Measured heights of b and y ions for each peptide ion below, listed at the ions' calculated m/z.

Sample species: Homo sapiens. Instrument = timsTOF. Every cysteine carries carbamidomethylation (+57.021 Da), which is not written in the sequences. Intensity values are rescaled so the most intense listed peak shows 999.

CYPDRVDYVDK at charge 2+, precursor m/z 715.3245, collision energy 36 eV
262.140 452 (y2)
324.101 999 (b2)
361.208 542 (y3)
524.271 478 (y4)
536.181 234 (b4)
639.298 335 (y5)
791.350 207 (b6)
906.377 462 (b7)
1069.441 282 (b8)
1106.548 298 (y9)
1168.509 128 (b9)
1283.536 223 (b10)

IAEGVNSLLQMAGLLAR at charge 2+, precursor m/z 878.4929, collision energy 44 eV
246.156 353 (y2)
314.171 337 (b3)
359.240 244 (y3)
371.193 684 (b4)
470.261 434 (b5)
472.324 293 (y4)
529.346 320 (y5)
584.304 271 (b6)
600.383 999 (y6)
671.336 733 (b7)
731.423 690 (y7)
784.420 152 (b8)
859.482 543 (y8)
897.504 233 (b9)
972.566 98 (y9)
1085.650 282 (y10)
1156.603 49 (b11)
1172.682 244 (y11)
1286.725 255 (y12)
1442.815 233 (y14)

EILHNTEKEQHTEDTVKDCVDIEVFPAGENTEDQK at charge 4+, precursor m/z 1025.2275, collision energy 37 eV
519.241 362 (y4)
544.746 557 (y10^2)
618.281 456 (y11^2)
734.332 590 (y6)
863.374 375 (y7)
1088.485 603 (y10)
1094.548 999 (b9)
1235.554 161 (y11)

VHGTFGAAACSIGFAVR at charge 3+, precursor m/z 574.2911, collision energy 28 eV
395.204 404 (b4)
406.706 999 (b9^2)
455.234 646 (y8^2)
492.293 463 (y4)
526.271 566 (y10^2)
549.314 632 (y5)
599.294 668 (b6)
662.398 661 (y6)
670.331 521 (b7)
714.359 330 (y14^2)
741.368 389 (b8)
749.430 757 (y7)
811.399 66 (y16^2)
812.405 646 (b9)
909.461 595 (y8)
980.498 140 (y9)
1059.468 264 (b11)

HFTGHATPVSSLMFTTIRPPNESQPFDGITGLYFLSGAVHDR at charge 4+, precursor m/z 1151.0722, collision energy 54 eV
427.205 693 (y3)
443.204 326 (b4)
526.273 573 (y4)
561.770 480 (b11^2)
580.263 539 (b5)
582.793 380 (y10^2)
597.310 346 (y5)
618.312 493 (b12^2)
651.300 273 (b6)
654.332 180 (y6)
667.846 559 (y12^2)
683.832 493 (b13^2)
718.370 360 (y13^2)
741.364 533 (y7)
752.347 559 (b7)
807.890 773 (b15^2)
849.400 806 (b8)
854.448 566 (y8)
914.956 386 (b17^2)
948.469 999 (b9)
982.997 486 (y18^2)
993.007 460 (b18^2)
1001.516 313 (y9)
1164.580 246 (y10)
1211.602 466 (b22^2)
1277.664 226 (y11)
1319.148 613 (b24^2)
1334.685 87 (y12)
1441.208 360 (b26^2)

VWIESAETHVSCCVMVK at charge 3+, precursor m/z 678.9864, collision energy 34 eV
286.155 243 (b2)
377.222 450 (y3)
528.282 639 (b4)
610.783 873 (y10^2)
615.314 432 (b5)
710.823 936 (y12^2)
754.339 999 (y13^2)
796.351 378 (y6)
815.393 306 (b7)
818.860 639 (y14^2)
875.402 234 (y15^2)
883.383 351 (y7)
968.442 324 (y16^2)
982.452 414 (y8)
1220.558 504 (y10)

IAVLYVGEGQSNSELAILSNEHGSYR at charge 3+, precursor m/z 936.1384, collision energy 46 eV
284.197 999 (b3)
425.214 481 (y3)
482.236 418 (y4)
560.344 481 (b5)
619.295 481 (y5)
659.413 500 (b6)
748.337 563 (y6)
949.412 590 (y8)
981.469 826 (y18^2)
1062.496 300 (y9)
1074.501 527 (y20^2)
1262.109 654 (y23^2)

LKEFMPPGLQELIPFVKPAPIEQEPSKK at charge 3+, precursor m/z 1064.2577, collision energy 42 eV
242.186 803 (b2)
371.229 758 (b3)
459.293 624 (y4)
518.297 660 (b4)
571.307 847 (b10^2)
588.335 518 (y5)
649.338 999 (b5)
716.394 241 (y6)
845.436 544 (y7)
847.977 955 (y15^2)
1013.549 518 (b9)
1223.663 80 (y11)
1271.718 892 (y23^2)
1496.818 518 (b13)
1522.830 223 (b27^2)

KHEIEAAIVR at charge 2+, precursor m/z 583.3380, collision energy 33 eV
266.161 250 (b2)
387.271 314 (y3)
395.204 392 (b3)
458.309 198 (y4)
508.288 280 (b4)
529.346 43 (y5)
637.330 211 (b5)
658.388 190 (y6)
708.367 336 (b6)
771.472 737 (y7)
779.405 172 (b7)
900.515 999 (y8)
991.557 383 (b9)
1037.574 478 (y9)

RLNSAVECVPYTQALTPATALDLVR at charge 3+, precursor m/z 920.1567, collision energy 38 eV
387.271 294 (y3)
465.727 780 (b8^2)
478.282 965 (y9^2)
502.298 465 (y4)
615.382 185 (y5)
641.373 520 (b6)
645.319 397 (b11^2)
686.420 678 (y6)
770.416 260 (b7)
787.467 424 (y7)
795.391 554 (b14^2)
851.933 349 (b15^2)
858.504 226 (y8)
865.478 301 (y16^2)
902.457 198 (b16^2)
930.446 246 (b8)
955.557 999 (y9)
995.027 417 (y18^2)
1029.515 657 (b9)
1056.605 691 (y10)
1059.549 260 (y19^2)
1169.689 123 (y11)
1240.726 335 (y12)

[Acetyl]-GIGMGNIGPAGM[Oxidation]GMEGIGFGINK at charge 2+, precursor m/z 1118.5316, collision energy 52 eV
431.261 975 (y4)
578.330 678 (y5)
635.351 939 (y6)
934.499 535 (y9)
1065.540 642 (y10)
1114.502 999 (b12)
1122.561 333 (y11)

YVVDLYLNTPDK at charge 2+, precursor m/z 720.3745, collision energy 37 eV
263.139 525 (b2)
359.193 496 (y3)
460.240 635 (y4)
477.234 131 (b4)
574.283 525 (y5)
687.367 401 (y6)
753.382 379 (b6)
850.430 467 (y7)
963.515 999 (y8)
1078.542 445 (y9)
1177.610 613 (y10)
1178.609 321 (b10)

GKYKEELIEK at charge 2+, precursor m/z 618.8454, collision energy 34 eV
276.155 252 (y2)
349.187 999 (b3)
477.282 213 (b4)
502.324 553 (y4)
631.366 553 (y5)
735.367 87 (b6)
760.409 543 (y6)
848.451 805 (b7)
888.504 223 (y7)
961.535 417 (b8)
1051.567 582 (y8)
1090.578 815 (b9)